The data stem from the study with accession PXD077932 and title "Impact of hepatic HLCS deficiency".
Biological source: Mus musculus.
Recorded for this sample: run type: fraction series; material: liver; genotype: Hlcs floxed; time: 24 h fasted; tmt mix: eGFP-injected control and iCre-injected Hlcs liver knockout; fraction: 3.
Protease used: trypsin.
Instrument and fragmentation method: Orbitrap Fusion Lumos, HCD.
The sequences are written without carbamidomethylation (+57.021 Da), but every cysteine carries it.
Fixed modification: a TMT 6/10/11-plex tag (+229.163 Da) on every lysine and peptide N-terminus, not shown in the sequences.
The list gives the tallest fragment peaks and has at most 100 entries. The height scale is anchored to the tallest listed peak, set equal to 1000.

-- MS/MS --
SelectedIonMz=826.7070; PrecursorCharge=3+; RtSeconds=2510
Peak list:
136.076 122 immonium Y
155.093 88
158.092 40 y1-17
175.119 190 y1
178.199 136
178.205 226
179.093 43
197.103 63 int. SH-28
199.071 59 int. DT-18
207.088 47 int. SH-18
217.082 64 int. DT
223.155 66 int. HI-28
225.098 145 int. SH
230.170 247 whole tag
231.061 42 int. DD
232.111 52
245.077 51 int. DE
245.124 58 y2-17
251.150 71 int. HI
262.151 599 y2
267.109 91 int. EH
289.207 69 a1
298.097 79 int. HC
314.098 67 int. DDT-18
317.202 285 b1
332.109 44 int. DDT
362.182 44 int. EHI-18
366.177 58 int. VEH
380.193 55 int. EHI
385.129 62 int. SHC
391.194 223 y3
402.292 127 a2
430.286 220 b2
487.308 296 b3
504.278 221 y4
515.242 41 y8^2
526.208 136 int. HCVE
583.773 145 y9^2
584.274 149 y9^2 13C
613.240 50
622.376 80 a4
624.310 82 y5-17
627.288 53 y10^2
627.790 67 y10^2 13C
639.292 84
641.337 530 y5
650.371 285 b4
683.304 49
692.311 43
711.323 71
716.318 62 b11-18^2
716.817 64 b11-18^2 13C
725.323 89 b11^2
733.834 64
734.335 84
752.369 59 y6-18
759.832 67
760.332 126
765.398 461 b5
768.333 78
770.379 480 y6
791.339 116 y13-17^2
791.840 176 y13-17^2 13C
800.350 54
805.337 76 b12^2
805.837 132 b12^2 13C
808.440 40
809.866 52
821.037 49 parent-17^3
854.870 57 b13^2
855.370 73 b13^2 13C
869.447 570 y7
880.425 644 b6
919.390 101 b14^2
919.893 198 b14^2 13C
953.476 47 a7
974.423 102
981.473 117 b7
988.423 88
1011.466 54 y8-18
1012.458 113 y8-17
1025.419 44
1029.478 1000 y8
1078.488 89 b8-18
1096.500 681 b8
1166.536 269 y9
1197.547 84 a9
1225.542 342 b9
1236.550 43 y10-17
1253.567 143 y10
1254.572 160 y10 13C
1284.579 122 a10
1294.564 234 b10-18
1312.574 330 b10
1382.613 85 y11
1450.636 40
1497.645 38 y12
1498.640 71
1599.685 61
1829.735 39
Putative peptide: SIGYDDTDESHCVEHIESR (0.99)
PTMs: only the fixed ones; Calculated mass: 2477.0968 Da; Error: +1.0 ppm; Matched intensity: 87%; Cleavages seen: 18 of 18; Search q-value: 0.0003; Species: Mus musculus; Precursor neutral mass: 2477.099 Da